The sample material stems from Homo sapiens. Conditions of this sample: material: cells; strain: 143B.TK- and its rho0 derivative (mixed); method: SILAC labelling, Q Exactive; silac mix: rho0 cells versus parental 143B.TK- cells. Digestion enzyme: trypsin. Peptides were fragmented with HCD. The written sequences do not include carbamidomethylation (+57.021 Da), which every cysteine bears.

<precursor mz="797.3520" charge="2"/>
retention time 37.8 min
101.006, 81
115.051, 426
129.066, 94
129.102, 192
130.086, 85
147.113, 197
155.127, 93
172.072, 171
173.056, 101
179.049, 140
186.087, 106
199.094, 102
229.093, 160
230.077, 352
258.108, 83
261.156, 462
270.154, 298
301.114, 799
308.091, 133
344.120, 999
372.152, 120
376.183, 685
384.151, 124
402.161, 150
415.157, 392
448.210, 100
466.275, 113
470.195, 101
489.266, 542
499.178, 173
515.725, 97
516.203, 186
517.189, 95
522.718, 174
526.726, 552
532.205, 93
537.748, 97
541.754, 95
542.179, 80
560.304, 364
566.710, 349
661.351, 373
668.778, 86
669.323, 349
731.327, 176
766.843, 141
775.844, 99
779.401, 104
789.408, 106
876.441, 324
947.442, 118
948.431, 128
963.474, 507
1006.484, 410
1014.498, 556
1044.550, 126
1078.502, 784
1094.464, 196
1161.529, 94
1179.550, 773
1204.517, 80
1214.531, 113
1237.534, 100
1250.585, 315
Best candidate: [+43.0058]-AGGDATDSSQTALDNK
Confidence: 0.99
Modified residues: carbamylation on the N-terminus; Molecular formula: C61H100N20O30; Monoisotopic mass: 1592.6914 Da; Mass error: -1.2 ppm; Bonds covered: 15 of 15; Source protein: CLIP-associating protein 2 (CLASP2, O75122); Residues: 986-1001; Species: Homo sapiens; Precursor neutral mass: 1592.689 Da
Annotated peaks:
101.006, 81 = none
115.051, 426 = b_1
129.066, 94 = none
129.102, 192 = y_1-H2O
130.086, 85 = y_1-NH3
147.113, 197 = y_1
155.127, 93 = none
172.072, 171 = b_2
173.056, 101 = internal GD
179.049, 140 = none
186.087, 106 = none
199.094, 102 = none
229.093, 160 = b_3
230.077, 352 = internal DN
258.108, 83 = none
261.156, 462 = y_2
270.154, 298 = none
301.114, 799 = internal GGDA
308.091, 133 = none
344.120, 999 = b_4
372.152, 120 = none
376.183, 685 = y_3
384.151, 124 = none
402.161, 150 = none
415.157, 392 = b_5
448.210, 100 = none
466.275, 113 = none
470.195, 101 = none
489.266, 542 = y_4
499.178, 173 = none
515.725, 97 = none
516.203, 186 = b_6
517.189, 95 = none
522.718, 174 = none
526.726, 552 = none
532.205, 93 = none
537.748, 97 = none
541.754, 95 = none
542.179, 80 = none
560.304, 364 = y_5
566.710, 349 = none
661.351, 373 = y_6
668.778, 86 = none
669.323, 349 = none
731.327, 176 = y_15-H2O++
766.843, 141 = none
775.844, 99 = none
779.401, 104 = none
789.408, 106 = y_7
876.441, 324 = y_8
947.442, 118 = none
948.431, 128 = none
963.474, 507 = y_9
1006.484, 410 = none
1014.498, 556 = none
1044.550, 126 = none
1078.502, 784 = y_10
1094.464, 196 = none
1161.529, 94 = y_11-H2O
1179.550, 773 = y_11
1204.517, 80 = none
1214.531, 113 = none
1237.534, 100 = none
1250.585, 315 = y_12